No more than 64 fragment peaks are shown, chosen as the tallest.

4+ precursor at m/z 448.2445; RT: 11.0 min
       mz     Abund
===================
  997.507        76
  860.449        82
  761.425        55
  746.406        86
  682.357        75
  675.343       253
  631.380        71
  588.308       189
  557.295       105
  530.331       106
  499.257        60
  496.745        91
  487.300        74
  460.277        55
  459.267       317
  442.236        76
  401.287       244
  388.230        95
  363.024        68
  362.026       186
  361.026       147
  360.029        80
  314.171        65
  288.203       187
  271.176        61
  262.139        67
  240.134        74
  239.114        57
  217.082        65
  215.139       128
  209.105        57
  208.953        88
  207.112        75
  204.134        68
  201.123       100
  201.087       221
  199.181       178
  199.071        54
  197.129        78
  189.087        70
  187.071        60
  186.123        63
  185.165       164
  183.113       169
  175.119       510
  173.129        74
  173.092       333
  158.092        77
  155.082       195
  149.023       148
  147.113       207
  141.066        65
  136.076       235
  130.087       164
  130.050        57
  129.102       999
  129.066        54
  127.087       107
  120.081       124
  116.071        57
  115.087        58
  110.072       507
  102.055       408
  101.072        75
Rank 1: AELIKTHHNDTELIR
Confidence: almost certain
PTMs: none
Calculated mass: 1788.9482 Da
Source protein: GMP synthase [glutamine-hydrolyzing] (GMPS, P49915)
Measured neutral mass: 1788.949 Da
Order not fixed by the main ion series: A1-E2, K5-H7
Matched peaks: {"imm E": 102.055, "imm H": 110.072, "y1-NH3": 158.092, "a2": 173.092, "y1": 175.119, "b2": 201.087, "y2-NH3": 271.176, "y2": 288.203, "b3": 314.171, "b7-H2O++": 388.230, "y3": 401.287, "y8++": 499.257, "y4": 530.331, "y5": 631.380, "y11++": 682.357, "y6": 746.406, "y7": 860.449, "y8": 997.507}

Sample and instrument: Sample: Homo sapiens. Sample details: material: peripheral blood mononuclear cells; treatment: inflammatory stimulation; extract: cytoplasmic protein fraction; method: Q Exactive, shotgun LC-MS/MS. The peptides come from proteins digested with trypsin. Tandem mass spectra were obtained by HCD.